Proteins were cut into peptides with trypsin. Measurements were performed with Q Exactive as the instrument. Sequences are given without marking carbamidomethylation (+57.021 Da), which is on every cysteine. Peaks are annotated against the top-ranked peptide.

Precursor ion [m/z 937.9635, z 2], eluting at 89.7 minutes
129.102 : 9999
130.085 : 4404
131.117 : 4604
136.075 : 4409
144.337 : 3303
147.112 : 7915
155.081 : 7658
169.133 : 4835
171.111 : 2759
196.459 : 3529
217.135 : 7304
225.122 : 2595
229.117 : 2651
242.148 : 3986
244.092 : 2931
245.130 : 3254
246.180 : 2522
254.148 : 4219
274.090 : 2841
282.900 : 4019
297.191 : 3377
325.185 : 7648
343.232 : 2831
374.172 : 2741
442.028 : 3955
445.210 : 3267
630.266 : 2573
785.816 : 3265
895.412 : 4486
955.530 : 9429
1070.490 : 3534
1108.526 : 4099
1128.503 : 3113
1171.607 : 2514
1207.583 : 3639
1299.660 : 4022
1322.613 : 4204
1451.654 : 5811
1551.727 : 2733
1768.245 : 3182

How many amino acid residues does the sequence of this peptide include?
Its length is 17 residues.

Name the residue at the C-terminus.
That is lysine (K).

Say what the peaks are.
129.102 y1-H2O, 147.112 y1, 155.081 b2, 325.185 b4, 1451.654 y12, 895.412 y7, 130.085 y1-NH3, 254.148 b3, 1322.613 y11, 1108.526 y9, 1207.583 y10, 297.191 a4, 630.266 y5-NH3

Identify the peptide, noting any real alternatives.
GPVAVEDVNVTFEDQQK (near certain, 99%)

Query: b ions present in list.
b2, b3 and b4.

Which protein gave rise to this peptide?
Prefoldin subunit 4 (PFDN4, A0A671U007), residues 39 to 55.

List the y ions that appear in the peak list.
y1, y7, y9, y10, y11 and y12.